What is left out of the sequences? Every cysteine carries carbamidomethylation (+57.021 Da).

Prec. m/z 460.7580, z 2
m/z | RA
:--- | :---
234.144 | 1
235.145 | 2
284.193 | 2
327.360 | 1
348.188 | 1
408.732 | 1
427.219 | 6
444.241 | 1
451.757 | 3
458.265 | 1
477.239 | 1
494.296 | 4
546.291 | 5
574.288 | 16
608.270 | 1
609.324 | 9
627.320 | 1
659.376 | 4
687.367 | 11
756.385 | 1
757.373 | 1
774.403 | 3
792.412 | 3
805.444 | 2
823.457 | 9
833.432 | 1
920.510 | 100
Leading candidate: PK[hydroxyisobutyryl]DFLSK
P(correct): 0.90
Precursor mass error: -0.0 ppm
Explained intensity: 91%
Protein's organism: Mus musculus
Observed mass: 919.501 Da
Fragment matches: y2 +SK 234.144, y4 +FL 494.296, y5 +D 609.324, y6 +K[hydroxyisobutyryl] 823.457, b3 +PK[hydroxyisobutyryl]D 427.219, b4 +F 574.288, b5 +L 687.367, b6 +S 774.403, y6-H2O 805.444, b6-H2O 756.385, b6-NH3 757.373, a2 284.193, a4 546.291, a5 659.376, precursor-H2O++ 451.757, precursor 920.510

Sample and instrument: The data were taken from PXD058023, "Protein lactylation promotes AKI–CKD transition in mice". The sample was sourced from Mus musculus. The sample: material: kidney. The proteins were cleaved with trypsin. The instrument used was timsTOF Pro. Fragments with a clear isotope pattern were recalculated as singly charged ions.